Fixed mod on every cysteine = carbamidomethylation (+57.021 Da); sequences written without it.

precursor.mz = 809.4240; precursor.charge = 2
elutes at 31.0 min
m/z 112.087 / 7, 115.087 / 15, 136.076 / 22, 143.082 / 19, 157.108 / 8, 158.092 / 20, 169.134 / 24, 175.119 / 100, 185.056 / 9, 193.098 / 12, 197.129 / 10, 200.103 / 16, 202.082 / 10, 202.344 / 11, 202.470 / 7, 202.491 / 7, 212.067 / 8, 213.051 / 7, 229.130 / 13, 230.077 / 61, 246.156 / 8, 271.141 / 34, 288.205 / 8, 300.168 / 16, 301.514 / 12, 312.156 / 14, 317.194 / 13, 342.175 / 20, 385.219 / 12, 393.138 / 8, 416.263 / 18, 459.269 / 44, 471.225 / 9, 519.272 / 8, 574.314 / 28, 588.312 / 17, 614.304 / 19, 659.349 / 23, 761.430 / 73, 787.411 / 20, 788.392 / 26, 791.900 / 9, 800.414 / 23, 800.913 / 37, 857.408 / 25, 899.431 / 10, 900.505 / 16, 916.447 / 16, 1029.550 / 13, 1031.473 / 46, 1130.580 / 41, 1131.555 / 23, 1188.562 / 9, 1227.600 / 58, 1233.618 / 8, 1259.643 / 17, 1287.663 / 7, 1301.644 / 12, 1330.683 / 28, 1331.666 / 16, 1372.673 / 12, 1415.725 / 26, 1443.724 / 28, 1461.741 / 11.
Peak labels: {"175.119": "y1", "246.156": "y2", "317.194": "y3", "761.430": "y7", "459.269": "y8^2", "574.314": "y10^2", "143.082": "b2", "271.141": "b3", "342.175": "b4", "471.225": "b5", "857.408": "b8", "1188.562": "b11", "1301.644": "b12", "1372.673": "b13", "1443.724": "b14", "157.108": "y1-18", "158.092": "y1-17", "229.130": "y2-17", "300.168": "y3-17", "900.505": "y8-17", "1029.550": "y9-17", "1259.643": "y11-17", "1330.683": "y12-17", "115.087": "a2", "1415.725": "a14", "800.414": "precursor-18^2", "800.913": "precursor-17^2", "200.103": "int AQ", "112.087": "Imm-R-17"}
Peptide candidates:
1. AAQAETERPSFIAAR (confident)
Modified residues: none
Theoretical neutral mass: 1616.8271 Da
Precursor error: +3.9 ppm
Intensity explained: 53%
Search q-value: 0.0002
Protein match: Transketolase (tkt, A0ABY6I696)
Location: 249-263
Taxon: Streptomyces peucetius
Likely interfering peptide: DNYPVDQEAGDQIR (2+), giving b2 230.077, y2 288.205, b3 393.138, y3 416.263, y5 588.312, y6 659.349, y7 788.392, y8 916.447, y9 1031.473, y11 1227.600

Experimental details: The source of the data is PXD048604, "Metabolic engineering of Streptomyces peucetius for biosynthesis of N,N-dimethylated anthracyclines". Sampled organism(s): Streptomyces peucetius subsp. caesius. The peptides come from proteins digested with trypsin. Run on Q Exactive HF, fragmented with HCD.